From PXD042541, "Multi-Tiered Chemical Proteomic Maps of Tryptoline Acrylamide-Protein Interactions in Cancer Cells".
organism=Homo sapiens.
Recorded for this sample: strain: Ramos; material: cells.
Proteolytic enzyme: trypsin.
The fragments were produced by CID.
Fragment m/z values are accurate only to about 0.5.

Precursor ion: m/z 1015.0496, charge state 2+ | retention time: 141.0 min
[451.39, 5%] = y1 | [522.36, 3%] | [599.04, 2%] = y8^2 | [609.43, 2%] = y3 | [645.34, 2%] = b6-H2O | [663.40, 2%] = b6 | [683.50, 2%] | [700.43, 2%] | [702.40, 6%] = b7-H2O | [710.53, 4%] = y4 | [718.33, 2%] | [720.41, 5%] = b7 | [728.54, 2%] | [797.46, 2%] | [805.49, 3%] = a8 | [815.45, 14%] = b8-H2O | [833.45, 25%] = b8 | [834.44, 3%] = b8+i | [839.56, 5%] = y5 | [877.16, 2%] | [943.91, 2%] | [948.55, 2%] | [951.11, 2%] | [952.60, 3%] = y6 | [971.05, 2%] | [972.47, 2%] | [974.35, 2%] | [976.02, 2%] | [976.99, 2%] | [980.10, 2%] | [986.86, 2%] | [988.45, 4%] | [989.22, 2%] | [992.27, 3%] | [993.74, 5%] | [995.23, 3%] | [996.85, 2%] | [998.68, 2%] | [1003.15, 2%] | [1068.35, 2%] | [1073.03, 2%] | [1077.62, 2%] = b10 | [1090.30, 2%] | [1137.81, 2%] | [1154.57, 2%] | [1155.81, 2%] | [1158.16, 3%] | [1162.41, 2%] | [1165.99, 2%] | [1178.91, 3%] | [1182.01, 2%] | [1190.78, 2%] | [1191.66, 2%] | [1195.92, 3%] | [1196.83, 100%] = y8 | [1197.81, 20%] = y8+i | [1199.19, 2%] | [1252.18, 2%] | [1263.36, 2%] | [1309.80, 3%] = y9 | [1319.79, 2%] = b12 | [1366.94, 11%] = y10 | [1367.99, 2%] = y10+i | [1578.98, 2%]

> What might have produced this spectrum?
EFADSLGIPFLETSAK[+304.2071]
Estimated confidence: high

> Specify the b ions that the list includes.
b6, b7, b8, b10 and b12.

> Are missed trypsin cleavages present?
No, none.

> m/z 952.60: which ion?
For m/z 952.60, the assignment is y6: the last 6 residues (LETSAK), charge 1+.

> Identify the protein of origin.
Ras-related protein Rab-1A (RAB1A, P62820), residues 141 to 156; the same sequence is also encoded elsewhere (other genes: 2).